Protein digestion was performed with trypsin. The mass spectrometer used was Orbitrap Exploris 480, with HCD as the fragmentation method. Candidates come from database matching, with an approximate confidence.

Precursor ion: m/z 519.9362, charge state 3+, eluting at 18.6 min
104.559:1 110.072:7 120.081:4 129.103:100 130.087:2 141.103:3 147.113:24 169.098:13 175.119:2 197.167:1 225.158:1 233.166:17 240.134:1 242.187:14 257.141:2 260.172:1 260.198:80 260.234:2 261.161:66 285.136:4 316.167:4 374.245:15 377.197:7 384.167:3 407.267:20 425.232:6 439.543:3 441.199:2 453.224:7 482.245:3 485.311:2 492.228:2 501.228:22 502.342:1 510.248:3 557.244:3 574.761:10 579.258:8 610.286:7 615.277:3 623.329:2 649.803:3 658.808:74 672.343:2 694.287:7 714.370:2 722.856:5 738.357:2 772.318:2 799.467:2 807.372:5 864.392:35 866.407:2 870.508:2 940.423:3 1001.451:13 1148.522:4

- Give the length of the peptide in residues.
  14 residues in total.

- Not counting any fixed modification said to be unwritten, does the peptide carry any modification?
  No modification to report.

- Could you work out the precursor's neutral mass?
  Computed: 1556.787 Da. Method: (m/z − 1.00728) × 3.

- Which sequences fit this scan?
  IKPAFHGLDSDMAR
Assignment confidence: 0.99

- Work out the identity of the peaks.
  y_1 at 175.119, y_3 at 377.197, y_4 at 492.228, y_5 at 579.258, y_6 at 694.287, y_7 at 807.372, y_8 at 864.392, y_9 at 1001.451, y_9(2+) at 501.228, y_10 at 1148.522, y_10(2+) at 574.761, y_11(2+) at 610.286, y_12(2+) at 658.808, y_12(3+) at 439.543, y_13(2+) at 722.856, b_2 at 242.187, y_12-H2O(2+) at 649.803, b_2-NH3 at 225.158, int. PAF at 316.167, int. PAFH at 453.224, int. PAFHG at 510.248, int. PAFHGL at 623.329, imm(H) at 110.072, imm(F) at 120.081